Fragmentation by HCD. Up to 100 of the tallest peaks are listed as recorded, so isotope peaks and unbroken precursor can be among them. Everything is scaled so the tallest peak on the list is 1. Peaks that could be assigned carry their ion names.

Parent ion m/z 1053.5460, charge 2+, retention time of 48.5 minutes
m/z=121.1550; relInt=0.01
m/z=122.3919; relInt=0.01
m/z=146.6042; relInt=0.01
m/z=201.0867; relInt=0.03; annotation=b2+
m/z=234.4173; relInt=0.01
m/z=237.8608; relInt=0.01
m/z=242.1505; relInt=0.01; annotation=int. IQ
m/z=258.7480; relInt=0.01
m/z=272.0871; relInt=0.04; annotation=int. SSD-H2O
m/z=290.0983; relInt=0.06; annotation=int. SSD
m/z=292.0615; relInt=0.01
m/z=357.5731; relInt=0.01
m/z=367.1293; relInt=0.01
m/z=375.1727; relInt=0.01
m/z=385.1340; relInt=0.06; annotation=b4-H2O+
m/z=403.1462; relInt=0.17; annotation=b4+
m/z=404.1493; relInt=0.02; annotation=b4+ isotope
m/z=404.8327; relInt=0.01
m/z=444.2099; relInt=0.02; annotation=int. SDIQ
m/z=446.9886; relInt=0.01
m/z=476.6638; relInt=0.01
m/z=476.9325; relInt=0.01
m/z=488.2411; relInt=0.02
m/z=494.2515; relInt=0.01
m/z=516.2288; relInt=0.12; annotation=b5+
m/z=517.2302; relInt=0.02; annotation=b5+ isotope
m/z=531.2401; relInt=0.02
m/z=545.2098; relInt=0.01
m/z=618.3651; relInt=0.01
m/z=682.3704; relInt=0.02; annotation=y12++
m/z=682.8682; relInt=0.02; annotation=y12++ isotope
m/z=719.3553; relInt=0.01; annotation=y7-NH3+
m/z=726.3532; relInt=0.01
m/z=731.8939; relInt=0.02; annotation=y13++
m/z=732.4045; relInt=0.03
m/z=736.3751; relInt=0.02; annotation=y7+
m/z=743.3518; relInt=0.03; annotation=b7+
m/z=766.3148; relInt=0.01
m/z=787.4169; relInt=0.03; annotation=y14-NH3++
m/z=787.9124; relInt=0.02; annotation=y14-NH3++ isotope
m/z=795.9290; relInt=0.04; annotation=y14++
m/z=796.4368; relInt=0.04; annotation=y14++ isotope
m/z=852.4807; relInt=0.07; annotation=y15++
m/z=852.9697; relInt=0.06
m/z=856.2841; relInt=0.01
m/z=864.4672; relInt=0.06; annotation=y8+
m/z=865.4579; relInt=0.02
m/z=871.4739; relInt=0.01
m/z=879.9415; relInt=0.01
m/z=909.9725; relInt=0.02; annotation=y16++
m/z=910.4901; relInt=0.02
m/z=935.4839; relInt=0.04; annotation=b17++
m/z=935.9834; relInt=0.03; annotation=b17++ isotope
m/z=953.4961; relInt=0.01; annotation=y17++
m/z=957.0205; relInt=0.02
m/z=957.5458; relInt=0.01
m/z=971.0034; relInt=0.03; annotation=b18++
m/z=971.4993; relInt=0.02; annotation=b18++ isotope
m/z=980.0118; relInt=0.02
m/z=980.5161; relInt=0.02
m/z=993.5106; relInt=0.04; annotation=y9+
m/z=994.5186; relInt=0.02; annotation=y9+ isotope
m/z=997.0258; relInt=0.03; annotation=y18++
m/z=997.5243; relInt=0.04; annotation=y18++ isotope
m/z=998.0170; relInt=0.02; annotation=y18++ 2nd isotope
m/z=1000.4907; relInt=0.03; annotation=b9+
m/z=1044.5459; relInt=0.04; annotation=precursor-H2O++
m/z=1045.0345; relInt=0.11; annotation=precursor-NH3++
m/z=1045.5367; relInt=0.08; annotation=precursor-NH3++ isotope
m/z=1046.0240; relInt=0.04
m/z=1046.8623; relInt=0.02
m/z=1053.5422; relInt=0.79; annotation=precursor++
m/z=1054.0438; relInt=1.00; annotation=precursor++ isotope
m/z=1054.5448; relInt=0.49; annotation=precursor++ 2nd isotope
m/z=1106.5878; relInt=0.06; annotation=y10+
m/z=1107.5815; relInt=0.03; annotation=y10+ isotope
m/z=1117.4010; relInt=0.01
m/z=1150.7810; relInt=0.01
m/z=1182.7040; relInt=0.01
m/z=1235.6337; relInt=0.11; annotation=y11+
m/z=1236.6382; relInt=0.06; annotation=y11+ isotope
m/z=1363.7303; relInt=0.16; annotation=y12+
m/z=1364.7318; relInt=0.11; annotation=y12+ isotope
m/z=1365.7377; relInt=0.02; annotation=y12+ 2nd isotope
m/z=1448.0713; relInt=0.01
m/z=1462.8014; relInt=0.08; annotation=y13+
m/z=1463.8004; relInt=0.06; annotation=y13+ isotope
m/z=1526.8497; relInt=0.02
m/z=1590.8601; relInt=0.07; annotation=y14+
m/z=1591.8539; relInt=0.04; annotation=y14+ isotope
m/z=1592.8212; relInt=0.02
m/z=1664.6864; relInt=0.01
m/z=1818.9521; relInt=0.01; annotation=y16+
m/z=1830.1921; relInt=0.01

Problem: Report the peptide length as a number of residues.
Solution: 19 residues in total.

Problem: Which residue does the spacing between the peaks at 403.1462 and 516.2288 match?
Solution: Subtraction gives 113.0826, which matches the residue mass of leucine or isoleucine (L/I) (113.0841).

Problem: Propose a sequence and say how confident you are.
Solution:
- [Acetyl]-ASSDIQVKELEKRASGQAF	99%